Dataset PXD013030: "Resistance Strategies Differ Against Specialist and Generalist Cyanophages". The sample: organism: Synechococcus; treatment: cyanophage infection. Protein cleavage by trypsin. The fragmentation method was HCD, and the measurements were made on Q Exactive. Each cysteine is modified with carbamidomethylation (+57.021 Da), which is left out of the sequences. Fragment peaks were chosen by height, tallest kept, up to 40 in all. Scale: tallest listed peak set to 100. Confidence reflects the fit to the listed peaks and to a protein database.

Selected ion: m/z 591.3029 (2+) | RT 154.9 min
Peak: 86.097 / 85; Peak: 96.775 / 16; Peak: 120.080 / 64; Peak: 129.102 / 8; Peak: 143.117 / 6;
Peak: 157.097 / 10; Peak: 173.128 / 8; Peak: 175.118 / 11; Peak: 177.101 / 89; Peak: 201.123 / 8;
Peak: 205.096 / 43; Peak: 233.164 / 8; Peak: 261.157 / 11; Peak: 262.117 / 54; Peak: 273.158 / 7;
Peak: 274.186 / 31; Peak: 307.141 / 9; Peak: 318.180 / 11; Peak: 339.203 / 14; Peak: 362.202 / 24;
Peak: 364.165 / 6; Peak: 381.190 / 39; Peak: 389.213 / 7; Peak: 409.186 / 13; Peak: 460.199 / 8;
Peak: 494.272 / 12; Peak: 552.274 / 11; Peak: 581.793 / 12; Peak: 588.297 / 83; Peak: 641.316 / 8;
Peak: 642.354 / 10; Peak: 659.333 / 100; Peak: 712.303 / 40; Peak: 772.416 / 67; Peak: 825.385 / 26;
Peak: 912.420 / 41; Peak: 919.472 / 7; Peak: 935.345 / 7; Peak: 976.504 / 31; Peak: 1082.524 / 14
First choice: VGISICYDVR, probability 90%; alternatively VGLSICYDVR, probability 10%
The sequence fits with Ile and with Leu.
Mass error: +0.2 ppm
Cleavages seen: 9 of 9
Fragment assignments (best match): 175.118 (y1); 274.186 (y2); 389.213 (y3); 552.274 (y4); 712.303 (y5); 825.385 (y6); 912.420 (y7); 1082.524 (y9); 157.097 (b2); 339.203 (b4-H2O); 129.102 (a2); 86.097 (imm(L/I))